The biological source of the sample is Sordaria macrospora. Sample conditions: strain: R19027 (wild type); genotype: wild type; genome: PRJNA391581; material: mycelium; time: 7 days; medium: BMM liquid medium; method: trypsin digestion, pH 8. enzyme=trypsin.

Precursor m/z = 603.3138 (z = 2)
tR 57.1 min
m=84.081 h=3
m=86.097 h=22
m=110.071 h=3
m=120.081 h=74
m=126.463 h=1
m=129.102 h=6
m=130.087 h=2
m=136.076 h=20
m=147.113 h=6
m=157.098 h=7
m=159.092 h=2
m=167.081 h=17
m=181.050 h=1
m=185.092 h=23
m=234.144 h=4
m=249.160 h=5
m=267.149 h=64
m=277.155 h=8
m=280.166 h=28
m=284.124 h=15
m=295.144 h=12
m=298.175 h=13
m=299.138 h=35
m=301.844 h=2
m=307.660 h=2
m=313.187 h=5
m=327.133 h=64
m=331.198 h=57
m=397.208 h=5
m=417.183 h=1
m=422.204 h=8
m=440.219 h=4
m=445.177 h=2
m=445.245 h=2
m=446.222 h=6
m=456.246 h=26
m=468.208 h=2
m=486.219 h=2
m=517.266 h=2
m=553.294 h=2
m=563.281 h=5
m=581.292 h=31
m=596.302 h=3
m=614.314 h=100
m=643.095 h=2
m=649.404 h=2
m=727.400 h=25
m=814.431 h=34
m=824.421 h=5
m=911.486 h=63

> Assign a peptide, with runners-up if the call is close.
  FFPSLPADPSK [0.99]

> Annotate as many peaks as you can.
84.081 (K-NH3 immonium); 86.097 (L/I immonium); 120.081 (F immonium); 129.102 (y1-H2O+); 130.087 (y1-NH3+); 147.113 (y1+); 157.098 (internal-PS-CO); 167.081 (internal-PS-H2O); 185.092 (internal-PS); 234.144 (y2+); 267.149 (a2+); 280.166 (internal-PSL-H2O); 284.124 (internal-PAD); 295.144 (b2+); 298.175 (internal-PSL); 307.660 (y6++); 313.187 (y3-H2O+); 331.198 (y3+); 397.208 (internal-LPAD); 445.245 (internal-FPSL); 446.222 (y4+); 456.246 (y9++); 468.208 (internal-PADPS); 517.266 (y5+); 581.292 (internal-PSLPAD); 596.302 (y6-H2O+); 614.314 (y6+); 727.400 (y7+); 814.431 (y8+); 911.486 (y9+)

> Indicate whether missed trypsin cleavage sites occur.
The peptide contains none.

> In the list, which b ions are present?
b2.

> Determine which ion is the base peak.
m/z 614.314 is identified as y6+, representing the last 6 residues (PADPSK), charge 1+.